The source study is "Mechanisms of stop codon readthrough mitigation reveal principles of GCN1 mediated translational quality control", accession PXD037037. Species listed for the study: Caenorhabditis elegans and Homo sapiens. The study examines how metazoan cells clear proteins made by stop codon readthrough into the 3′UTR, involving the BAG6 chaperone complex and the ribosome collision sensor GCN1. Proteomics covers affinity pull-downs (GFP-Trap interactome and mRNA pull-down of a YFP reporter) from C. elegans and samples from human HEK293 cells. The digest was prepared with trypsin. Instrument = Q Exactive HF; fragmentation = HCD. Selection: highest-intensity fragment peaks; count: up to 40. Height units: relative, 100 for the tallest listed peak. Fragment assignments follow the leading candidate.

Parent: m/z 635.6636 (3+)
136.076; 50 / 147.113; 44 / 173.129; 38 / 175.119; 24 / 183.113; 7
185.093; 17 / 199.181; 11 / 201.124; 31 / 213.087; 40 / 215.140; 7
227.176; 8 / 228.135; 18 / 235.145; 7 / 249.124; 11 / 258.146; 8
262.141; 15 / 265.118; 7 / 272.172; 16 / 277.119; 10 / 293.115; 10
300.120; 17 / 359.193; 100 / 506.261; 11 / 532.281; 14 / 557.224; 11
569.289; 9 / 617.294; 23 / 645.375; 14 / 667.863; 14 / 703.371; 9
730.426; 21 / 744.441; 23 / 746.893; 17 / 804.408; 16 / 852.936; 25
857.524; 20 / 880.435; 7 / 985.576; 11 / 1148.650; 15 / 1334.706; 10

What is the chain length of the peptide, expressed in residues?
17 residues long.

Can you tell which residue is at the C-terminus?
That is lysine (K).

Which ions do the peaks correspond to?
{"147.113": "y1", "262.141": "y2", "532.281": "y4", "645.375": "y5", "744.441": "y6", "857.524": "y7", "985.576": "y8", "1148.650": "y9", "1334.706": "y11", "667.863": "y11^2", "703.371": "y12^2", "746.893": "y13^2", "804.408": "y14^2", "852.936": "y15^2", "201.124": "b2", "183.113": "b2-H2O", "173.129": "a2", "185.093": "int PD-CO", "213.087": "int PD", "265.118": "int EY-CO", "293.115": "int EY", "300.120": "int PDS", "557.224": "int PDSAGE", "136.076": "imm(Y)"}

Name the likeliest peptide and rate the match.
VTPDSAGEYQIVIRNDK, very high